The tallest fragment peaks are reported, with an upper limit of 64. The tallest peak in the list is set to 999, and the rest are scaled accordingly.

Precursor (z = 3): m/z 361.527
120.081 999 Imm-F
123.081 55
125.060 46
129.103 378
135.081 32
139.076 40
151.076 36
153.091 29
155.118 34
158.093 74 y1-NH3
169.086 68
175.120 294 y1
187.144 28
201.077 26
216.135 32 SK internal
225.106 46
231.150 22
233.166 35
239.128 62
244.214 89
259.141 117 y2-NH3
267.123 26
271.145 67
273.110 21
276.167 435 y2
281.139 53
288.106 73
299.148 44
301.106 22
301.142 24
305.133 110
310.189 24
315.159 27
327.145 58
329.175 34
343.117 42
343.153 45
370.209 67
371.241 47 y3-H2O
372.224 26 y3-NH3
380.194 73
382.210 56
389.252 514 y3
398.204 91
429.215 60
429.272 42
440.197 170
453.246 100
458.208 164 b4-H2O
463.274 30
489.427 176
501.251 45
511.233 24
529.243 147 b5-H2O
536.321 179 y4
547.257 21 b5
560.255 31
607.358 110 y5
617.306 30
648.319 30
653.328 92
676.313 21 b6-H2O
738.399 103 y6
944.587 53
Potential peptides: {"ESKMAFLTR": "99%"}
Modified residues: none
Formula: C47H79N13O14S
Monoisotopic mass: 1081.5590 Da
Matched intensity: 53%
Backbone bonds with an ion: 6 of 8
From protein: Nuclear pore complex protein Nup205 (NUP205, Q92621)
Precursor neutral mass: 1081.559 Da

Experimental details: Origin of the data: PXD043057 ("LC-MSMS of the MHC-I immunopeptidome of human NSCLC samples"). The sample was prepared from Homo sapiens. Conditions of this sample: material: lung tumor tissue; clinical group: non-small cell lung carcinoma; extract: MHC class I immunoprecipitation (W6/32), eluted peptides. The samples were not digested with a protease. The data come from orbitrap.